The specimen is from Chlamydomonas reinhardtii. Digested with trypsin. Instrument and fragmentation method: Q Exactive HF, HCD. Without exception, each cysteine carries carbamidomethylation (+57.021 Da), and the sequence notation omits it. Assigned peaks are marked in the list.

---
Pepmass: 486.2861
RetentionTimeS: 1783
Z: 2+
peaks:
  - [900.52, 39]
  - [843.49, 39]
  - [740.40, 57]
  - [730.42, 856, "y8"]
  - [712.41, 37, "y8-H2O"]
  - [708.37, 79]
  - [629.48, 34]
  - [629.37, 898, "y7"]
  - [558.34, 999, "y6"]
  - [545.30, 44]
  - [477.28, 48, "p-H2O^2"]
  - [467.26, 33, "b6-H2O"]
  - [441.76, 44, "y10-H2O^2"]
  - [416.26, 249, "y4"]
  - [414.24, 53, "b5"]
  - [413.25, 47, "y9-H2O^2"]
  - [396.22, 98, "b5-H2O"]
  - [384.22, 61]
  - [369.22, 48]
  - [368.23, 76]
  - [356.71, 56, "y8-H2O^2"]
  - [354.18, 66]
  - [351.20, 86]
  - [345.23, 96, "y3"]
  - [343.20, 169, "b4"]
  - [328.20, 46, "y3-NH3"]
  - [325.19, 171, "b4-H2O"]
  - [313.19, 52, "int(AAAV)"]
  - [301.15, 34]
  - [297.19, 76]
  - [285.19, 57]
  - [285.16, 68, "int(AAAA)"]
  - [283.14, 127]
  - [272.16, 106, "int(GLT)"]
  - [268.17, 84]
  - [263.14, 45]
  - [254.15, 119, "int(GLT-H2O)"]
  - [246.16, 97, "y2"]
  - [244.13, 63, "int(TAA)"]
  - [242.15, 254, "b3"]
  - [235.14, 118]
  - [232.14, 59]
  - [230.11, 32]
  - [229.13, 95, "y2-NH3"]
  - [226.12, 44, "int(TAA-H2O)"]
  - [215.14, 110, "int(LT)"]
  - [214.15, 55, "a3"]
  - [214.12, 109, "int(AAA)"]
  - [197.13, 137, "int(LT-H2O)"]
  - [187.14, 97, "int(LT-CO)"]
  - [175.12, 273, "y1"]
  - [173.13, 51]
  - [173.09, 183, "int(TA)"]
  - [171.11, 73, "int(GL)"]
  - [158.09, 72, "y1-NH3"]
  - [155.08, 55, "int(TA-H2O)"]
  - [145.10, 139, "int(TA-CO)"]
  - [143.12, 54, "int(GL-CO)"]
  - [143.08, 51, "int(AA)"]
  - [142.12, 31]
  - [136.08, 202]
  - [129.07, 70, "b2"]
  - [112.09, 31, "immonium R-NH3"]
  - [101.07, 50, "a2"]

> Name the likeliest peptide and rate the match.
AGLTAAAAVAR
ID confidence: confident

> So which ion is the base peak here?
m/z 558.34: y6, the last 6 residues (AAAVAR), charge 1+.

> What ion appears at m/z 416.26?
mz=416.26; ion=y4; description=the last 4 residues (AVAR), charge 1+

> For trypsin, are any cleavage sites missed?
Zero missed sites.